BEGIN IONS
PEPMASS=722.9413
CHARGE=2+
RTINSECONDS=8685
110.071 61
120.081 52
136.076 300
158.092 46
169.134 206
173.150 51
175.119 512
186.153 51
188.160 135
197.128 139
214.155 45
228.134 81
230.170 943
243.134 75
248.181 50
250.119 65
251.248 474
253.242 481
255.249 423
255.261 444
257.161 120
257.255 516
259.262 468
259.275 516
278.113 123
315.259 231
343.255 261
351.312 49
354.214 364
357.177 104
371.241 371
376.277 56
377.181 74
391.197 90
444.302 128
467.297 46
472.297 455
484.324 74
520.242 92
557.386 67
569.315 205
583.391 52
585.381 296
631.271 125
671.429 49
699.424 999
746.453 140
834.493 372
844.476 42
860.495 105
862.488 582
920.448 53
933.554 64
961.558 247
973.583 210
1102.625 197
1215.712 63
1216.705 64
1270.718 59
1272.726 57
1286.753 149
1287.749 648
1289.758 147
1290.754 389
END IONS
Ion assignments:
| m/z | ion |
|---|---|
| 136.076 | Y immonium |
| 158.092 | y_1-NH3 |
| 169.134 | int PV-CO |
| 175.119 | y_1 |
| 197.128 | int PV |
| 228.134 | int IN |
| 230.170 | whole tag |
| 243.134 | int EI |
| 250.119 | int NY-CO |
| 257.161 | y_2-NH3 |
| 278.113 | int NY |
| 315.259 | a_1 |
| 343.255 | b_1 |
| 354.214 | y_3-NH3 |
| 357.177 | int EIN |
| 371.241 | y_3 |
| 377.181 | int NYV |
| 391.197 | int INY |
| 444.302 | a_2 |
| 467.297 | y_4-NH3 |
| 472.297 | b_2 |
| 484.324 | y_4 |
| 520.242 | int EINY |
| 557.386 | a_3 |
| 583.391 | y_5 |
| 585.381 | b_3 |
| 671.429 | a_4 |
| 699.424 | b_4 |
| 746.453 | y_6 |
| 834.493 | a_5 |
| 844.476 | b_5-H2O |
| 860.495 | y_7 |
| 862.488 | b_5 |
| 961.558 | b_6 |
| 973.583 | y_8 |
| 1102.625 | y_9 |
Possible sequences: {"[TMT6plex]-LEINYVIPVR": 0.99}
Monoisotopic mass: 1443.8652 Da
Share of listed intensity explained: 58%
Bonds covered: 8 of 9
Protein's organism: Mytilus galloprovincialis

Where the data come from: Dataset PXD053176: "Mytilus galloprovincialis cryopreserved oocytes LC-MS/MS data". organism=Mytilus galloprovincialis. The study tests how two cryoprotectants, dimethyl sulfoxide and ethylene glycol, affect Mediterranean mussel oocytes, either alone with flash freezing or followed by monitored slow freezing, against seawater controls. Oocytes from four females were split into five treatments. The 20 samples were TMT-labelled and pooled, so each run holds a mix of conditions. Recorded for this sample: material: oocytes; multiplexed conditions: seawater control, DMSO 1.5 M, ethylene glycol 1.5 M, each cryoprotectant with flash freezing or monitored slow freezing; fraction: 6. Peptides were produced with trypsin as the protease. For these measurements the instrument was LTQ Orbitrap Elite.